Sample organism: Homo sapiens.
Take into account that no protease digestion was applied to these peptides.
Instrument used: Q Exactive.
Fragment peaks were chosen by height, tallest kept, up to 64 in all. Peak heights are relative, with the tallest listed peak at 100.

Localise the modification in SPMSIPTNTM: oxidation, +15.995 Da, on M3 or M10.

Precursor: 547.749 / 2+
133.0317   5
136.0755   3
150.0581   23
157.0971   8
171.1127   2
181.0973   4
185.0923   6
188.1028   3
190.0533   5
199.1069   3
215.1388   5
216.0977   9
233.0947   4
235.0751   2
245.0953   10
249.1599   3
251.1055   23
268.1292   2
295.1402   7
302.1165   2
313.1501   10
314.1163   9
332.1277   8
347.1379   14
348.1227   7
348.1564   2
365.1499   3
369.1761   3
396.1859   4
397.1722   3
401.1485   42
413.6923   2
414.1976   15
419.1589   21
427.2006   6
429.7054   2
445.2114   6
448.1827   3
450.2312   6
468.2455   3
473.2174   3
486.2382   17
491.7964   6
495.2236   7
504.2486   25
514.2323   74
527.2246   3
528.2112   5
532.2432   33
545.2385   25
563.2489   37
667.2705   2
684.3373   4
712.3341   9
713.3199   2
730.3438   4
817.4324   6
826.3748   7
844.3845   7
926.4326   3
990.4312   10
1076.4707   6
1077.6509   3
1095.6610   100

Ion(s) y2 at 251.1055, b5 at 532.2432 and y5 at 563.2489: match for M3, no match for M10. The modification sits at M3, so the peptide is SPM(ox)SIPTNTM.

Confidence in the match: secure
Peak annotations:
514.2323  b5-H2O
401.1485  b4-H2O
563.2489  y5
532.2432  b5
504.2486  a5
545.2385  y5-H2O
251.1055  y2
150.0581  y1
419.1589  b4
414.1976  int. PTNT
347.1379  y3-H2O
313.1501  int. PTN
990.4312  y9-NH3
245.0953  int. PM(ox)
216.0977  int. TN
314.1163  b3-H2O
712.3341  b7-H2O
157.0971  a2
332.1277  b3
826.3748  b8-H2O
295.1402  int. PTN-H2O
844.3845  b8
348.1227  y3-NH3
445.2114  int. PM(ox)SI
185.0923  b2
730.3438  b7
181.0973  int. PT-H2O
233.0947  y2-H2O
188.1028  int. TN-CO
365.1499  y3
448.1827  y4-H2O
199.1069  int. PT
468.2455  b5-CH4SO
235.0751  int. M(ox)S
268.1292  b3-CH4SO
171.1127  int. PT-CO
348.1564  int. M(ox)SI